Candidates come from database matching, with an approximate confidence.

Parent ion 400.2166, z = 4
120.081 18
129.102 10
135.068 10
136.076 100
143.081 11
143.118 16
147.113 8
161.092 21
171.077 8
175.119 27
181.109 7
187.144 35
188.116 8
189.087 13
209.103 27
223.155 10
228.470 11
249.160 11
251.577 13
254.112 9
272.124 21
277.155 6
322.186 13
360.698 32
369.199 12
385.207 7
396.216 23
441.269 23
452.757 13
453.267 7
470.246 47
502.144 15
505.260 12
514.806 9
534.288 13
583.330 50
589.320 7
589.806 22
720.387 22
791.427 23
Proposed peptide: TSTIQYLAHITGHR
P(correct): 0.99
Modified residues: none
Chemical formula: C70H112N22O21
Mass error: +0.0 ppm
Matched intensity: 69%
Protein match: Midasin (MDN1, Q9NU22)
Species: Homo sapiens
Neutral mass: 1596.837 Da
Fragment matches:
120.081 18 ?
129.102 10 ?
135.068 10 ?
136.076 100 immonium Y
143.081 11 ?
143.118 16 ?
147.113 8 ?
161.092 21 a2
171.077 8 b2-H2O
175.119 27 y1
181.109 7 internal AH-CO
187.144 35 ?
188.116 8 ?
189.087 13 b2
209.103 27 internal AH
223.155 10 ?
228.470 11 ?
249.160 11 internal YL-CO
251.577 13 ?
254.112 9 ?
272.124 21 b3-H2O
277.155 6 internal YL
322.186 13 internal LAH
360.698 32 y6^2
369.199 12 y3
385.207 7 b4-H2O
396.216 23 y7^2
441.269 23 ?
452.757 13 y8^2
453.267 7 ?
470.246 47 y4
502.144 15 ?
505.260 12 ?
514.806 9 ?
534.288 13 y9^2
583.330 50 y5
589.320 7 ?
589.806 22 y10-NH3^2
720.387 22 y6
791.427 23 y7

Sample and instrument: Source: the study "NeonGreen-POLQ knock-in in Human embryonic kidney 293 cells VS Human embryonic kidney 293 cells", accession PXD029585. The sample comes from Homo sapiens. Recorded for this sample: strain: HEK-293T; material: nuclear extract; extract: mNeonGreen-Trap immunoprecipitation. The enzyme used for digestion was trypsin. Instrument and fragmentation method: Orbitrap Exploris 480, HCD.